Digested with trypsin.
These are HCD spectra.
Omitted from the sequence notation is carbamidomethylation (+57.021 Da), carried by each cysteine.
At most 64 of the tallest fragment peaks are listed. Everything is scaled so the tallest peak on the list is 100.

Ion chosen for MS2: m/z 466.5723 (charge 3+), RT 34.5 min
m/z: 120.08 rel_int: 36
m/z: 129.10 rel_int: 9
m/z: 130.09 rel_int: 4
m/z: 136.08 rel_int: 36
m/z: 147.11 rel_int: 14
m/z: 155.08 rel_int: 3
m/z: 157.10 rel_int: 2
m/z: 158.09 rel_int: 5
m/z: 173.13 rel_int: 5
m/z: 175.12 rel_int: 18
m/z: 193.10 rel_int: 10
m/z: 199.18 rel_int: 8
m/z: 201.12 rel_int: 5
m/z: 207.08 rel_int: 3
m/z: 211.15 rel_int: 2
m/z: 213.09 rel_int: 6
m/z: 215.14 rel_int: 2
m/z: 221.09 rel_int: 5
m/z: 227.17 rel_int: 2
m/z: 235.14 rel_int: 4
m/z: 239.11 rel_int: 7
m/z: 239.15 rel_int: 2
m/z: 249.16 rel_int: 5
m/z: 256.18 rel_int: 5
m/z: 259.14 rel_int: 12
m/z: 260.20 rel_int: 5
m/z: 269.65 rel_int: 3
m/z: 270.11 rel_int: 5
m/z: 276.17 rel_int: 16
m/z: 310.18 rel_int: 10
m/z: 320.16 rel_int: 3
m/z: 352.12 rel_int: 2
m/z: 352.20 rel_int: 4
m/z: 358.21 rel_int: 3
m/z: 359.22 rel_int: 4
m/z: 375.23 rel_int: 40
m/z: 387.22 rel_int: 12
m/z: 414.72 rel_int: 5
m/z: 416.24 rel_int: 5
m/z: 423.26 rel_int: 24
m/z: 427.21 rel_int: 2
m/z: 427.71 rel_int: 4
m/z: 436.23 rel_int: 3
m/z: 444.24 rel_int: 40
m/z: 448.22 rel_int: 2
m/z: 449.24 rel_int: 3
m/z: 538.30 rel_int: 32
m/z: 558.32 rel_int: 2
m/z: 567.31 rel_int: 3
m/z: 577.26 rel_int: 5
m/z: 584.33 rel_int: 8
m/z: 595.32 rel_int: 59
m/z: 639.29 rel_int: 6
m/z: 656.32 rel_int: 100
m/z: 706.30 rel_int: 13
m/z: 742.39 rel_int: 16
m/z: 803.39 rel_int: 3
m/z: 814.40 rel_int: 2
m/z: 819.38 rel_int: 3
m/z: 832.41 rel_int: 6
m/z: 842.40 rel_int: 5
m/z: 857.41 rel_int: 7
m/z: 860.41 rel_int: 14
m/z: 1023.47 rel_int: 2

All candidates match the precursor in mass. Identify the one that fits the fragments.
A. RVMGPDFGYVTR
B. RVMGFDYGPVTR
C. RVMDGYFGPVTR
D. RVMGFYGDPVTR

(A)
Matches (b and y ions) = 15 for A, 7 for B, 6 for C and 7 for D.

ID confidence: 99%
Fragment ions:
120.08  b2-NH3²⁺
136.08  imm. Y
155.08  int(GP)
158.09  y1-NH3
173.13  int(VT-CO)
175.12  y1
193.10  int(GY-CO)
201.12  int(VT)
213.09  int(PD)
221.09  int(GY)
239.15  b2-NH3
256.18  b2
259.14  y2-NH3
269.65  y4²⁺
270.11  int(GPD)
276.17  y2
320.16  int(GYV)
358.21  y3-NH3
359.22  a3
375.23  y3
387.22  b3
416.24  a4
427.21  b4-NH3
444.24  b4
538.30  y4
595.32  y5
639.29  b6-NH3
656.32  b6
742.39  y6
803.39  b7
832.41  a8
842.40  b8-H2O
857.41  y7
860.41  b8
1023.47  b9